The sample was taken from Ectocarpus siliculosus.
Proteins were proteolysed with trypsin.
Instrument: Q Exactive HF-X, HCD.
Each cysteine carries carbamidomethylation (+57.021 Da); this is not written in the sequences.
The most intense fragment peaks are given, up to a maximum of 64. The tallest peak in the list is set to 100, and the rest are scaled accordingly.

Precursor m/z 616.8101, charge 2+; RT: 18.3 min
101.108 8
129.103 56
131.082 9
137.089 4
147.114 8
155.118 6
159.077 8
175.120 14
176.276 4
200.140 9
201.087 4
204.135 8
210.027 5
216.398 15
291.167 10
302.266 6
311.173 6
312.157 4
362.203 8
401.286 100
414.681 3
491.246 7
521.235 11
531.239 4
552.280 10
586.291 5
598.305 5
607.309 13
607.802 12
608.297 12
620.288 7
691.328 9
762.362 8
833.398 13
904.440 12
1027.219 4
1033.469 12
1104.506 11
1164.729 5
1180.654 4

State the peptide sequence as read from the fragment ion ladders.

Converting the precursor at m/z 616.8101 (2+) to neutral mass gives 1231.606 Da.

y series, reading in from the C-terminus, initial value water plus a proton (19.018):
y1 147.114: +128.096 = K
y2 204.135: +57.021 = G
y3 291.167: +87.032 = S
y4 362.203: +71.036 = A
y5 491.246: +129.043 = E
y6 620.288: +129.042 = E
y7 691.328: +71.040 = A
y8 762.362: +71.034 = A
y9 833.398: +71.036 = A
y10 904.440: +71.042 = A
y11 1033.469: +129.029 = E
y12 1104.506: +71.037 = A
Delta (MH+ - last y): 128.11 = K

Matched peptide: KAEAAAAEEASGK. Calculated mass: 1231.604 Da.

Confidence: 0.99
Peak annotations: 129.103 = y1-H2O | 833.398 = y9 | 904.440 = y10 | 608.297 = precursor-NH3++ | 1033.469 = y11 | 607.802 = precursor-H2O++ | 1104.506 = y12 | 291.167 = y3 | 200.140 = b2 | 691.328 = y7 | 204.135 = y2 | 147.114 = y1 | 101.108 = a1 | 362.203 = y4 | 762.362 = y8 | 620.288 = y6 | 491.246 = y5 | 311.173 = b3-H2O | 312.157 = b3-NH3